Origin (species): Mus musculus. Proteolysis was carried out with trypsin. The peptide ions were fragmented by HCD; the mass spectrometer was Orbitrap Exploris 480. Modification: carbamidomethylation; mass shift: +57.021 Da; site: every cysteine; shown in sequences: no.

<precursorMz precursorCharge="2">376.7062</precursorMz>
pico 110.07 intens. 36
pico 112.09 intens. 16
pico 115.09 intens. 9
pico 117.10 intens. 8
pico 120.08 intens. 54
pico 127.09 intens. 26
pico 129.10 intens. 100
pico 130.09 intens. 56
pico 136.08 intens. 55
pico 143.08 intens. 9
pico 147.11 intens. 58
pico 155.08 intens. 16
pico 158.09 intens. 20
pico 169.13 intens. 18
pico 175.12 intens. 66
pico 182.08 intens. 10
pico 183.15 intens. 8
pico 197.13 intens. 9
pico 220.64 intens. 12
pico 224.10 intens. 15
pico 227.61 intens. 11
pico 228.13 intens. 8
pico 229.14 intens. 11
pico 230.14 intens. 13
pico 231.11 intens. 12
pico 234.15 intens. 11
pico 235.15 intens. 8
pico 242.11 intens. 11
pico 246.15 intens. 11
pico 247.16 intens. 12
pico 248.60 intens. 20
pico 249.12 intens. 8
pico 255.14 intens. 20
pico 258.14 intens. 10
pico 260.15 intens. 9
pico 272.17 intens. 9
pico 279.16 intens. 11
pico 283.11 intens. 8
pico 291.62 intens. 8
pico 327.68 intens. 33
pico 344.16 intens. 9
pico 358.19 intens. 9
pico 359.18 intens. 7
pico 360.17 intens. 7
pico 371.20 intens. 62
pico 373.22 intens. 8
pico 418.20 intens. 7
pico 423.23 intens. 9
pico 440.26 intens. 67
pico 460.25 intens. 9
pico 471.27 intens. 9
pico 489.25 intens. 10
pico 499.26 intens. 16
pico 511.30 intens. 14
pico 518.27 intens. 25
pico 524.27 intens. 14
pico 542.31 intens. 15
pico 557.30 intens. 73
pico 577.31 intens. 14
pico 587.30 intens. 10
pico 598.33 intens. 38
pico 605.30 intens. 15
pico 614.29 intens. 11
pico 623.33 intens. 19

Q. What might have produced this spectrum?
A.
* GPSAPAPR	highly likely

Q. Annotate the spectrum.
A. R-NH3 immonium = 112.09, a2 = 127.09, b2 = 155.08, y1-NH3 = 158.09, y1 = 175.12, y4²⁺ = 220.64, b3-H2O = 224.10, b3 = 242.11, y2-NH3 = 255.14, y2 = 272.17, y4 = 440.26, y5 = 511.30, y6 = 598.33

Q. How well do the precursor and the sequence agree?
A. The calculated m/z equals 376.7061; accordingly, the error equals +0.2 ppm.